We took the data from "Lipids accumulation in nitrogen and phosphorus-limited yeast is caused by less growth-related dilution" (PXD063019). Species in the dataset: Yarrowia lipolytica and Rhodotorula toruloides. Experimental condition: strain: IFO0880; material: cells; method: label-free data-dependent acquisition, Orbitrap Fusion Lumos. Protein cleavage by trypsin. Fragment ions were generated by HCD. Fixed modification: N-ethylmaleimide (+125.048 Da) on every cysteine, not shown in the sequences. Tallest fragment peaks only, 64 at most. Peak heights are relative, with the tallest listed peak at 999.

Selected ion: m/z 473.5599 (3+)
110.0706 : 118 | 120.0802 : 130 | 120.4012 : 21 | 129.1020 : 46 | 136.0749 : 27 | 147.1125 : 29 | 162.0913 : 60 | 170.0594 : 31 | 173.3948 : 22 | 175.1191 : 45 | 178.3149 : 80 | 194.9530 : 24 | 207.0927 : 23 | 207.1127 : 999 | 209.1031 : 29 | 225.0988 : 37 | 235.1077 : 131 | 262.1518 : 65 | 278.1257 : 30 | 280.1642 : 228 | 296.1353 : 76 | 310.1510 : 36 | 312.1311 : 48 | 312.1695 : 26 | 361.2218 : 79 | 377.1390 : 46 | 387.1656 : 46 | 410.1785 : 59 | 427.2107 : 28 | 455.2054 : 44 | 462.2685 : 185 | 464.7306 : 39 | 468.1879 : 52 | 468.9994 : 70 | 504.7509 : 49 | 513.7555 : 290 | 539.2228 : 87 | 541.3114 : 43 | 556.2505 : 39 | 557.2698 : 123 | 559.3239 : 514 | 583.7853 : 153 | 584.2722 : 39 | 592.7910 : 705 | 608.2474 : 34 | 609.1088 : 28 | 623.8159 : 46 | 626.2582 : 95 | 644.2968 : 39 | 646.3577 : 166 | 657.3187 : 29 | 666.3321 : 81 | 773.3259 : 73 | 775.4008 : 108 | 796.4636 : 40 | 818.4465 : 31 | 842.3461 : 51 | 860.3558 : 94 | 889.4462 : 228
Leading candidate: SFASHNESPTVSR (99%)
Mods: none
Calculated mass: 1417.6586 Da
Share of listed intensity explained: 81%
Measured neutral mass: 1417.658 Da
Peptide ends: one end was not made by the enzyme
Residues the ladder does not order: none
Labelled peaks:
- a2, 207.11
- y11²⁺, 592.79
- y5, 559.32
- y9²⁺, 513.76
- y8, 889.45
- y5²⁺, 280.16
- y4, 462.27
- y6, 646.36
- y11-H2O²⁺, 583.79
- b2, 235.11
- Imm-F, 120.08
- y10²⁺, 557.27
- Imm-H, 110.07
- y7, 775.40
- b8, 860.36
- y12²⁺, 666.33
- y3, 361.22
- int(ASH), 296.14
- b7, 773.33
- y2, 262.15
- int(ASHN), 410.18
- int(SHNE), 468.19
- b8-H2O, 842.35
- y9-H2O²⁺, 504.75
- b7²⁺, 387.17
- y1, 175.12
- y5-H2O, 541.31
- y11-NH3²⁺, 584.27
- int(SH), 225.10
- int(ASH-H2O), 278.13
- y12-H2O²⁺, 657.32